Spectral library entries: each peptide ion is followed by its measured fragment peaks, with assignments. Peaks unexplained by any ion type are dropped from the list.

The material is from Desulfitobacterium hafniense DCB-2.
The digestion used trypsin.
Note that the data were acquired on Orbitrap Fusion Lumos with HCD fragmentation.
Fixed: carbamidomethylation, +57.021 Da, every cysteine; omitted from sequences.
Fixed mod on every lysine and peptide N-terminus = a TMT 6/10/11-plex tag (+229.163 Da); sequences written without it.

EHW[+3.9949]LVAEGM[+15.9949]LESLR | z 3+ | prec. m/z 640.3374
110.072, 10% <immonium H>
175.120, 15% <y1>
230.171, 9% <whole tag>
248.641, 16% <b2++>
331.219, 6% <a1>
343.678, 100% <b3++>
358.210, 4% <y3-NH3>
359.215, 30% <b1>
375.237, 15% <y3>
391.215, 4% <b4-H2O++>
400.221, 24% <b4++>
468.280, 8% <a2>
496.274, 19% <b2>
504.280, 9% <y4>
617.364, 10% <y5>
686.349, 31% <b3>
700.401, 4% <y6-CH4SO>
757.423, 34% <y7-CH4SO>
799.433, 13% <b4>
821.422, 9% <y7>
886.466, 25% <y8-CH4SO>
950.464, 7% <y8>
957.503, 57% <y9-CH4SO>
1021.501, 10% <y9>
1056.572, 29% <y10-CH4SO>
1120.569, 5% <y10>
1169.655, 4% <y11-CH4SO>
1170.658, 6% <y11-CH4SO 13C>
ID confidence: fairly confident

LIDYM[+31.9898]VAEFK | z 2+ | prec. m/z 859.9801
120.081, 4% <immonium F>
136.076, 6% <immonium Y>
230.171, 100% <whole tag>
315.260, 30% <a1>
327.102, 5% <int(YM[+31.9898])>
343.256, 48% <b1>
376.277, 21% <y1>
428.345, 6% <a2>
442.129, 9% <int(DYM[+31.9898])>
456.340, 17% <b2>
523.346, 28% <y2>
571.367, 55% <b3>
634.377, 3% <y3-H2O>
652.389, 14% <y3>
706.435, 6% <a4>
723.426, 16% <y4>
734.430, 20% <b4>
822.494, 8% <y5>
850.977, 4% <prec-H2O++>
869.465, 3% <a5>
897.461, 41% <b5>
968.533, 8% <a6>
985.524, 12% <y6>
996.529, 17% <b6>
1067.565, 19% <b7>
1148.586, 21% <y7>
1168.613, 6% <a8>
1196.608, 20% <b8>
1263.613, 13% <y8>
1343.683, 4% <b9>
1376.695, 9% <y9>
ID confidence: fairly confident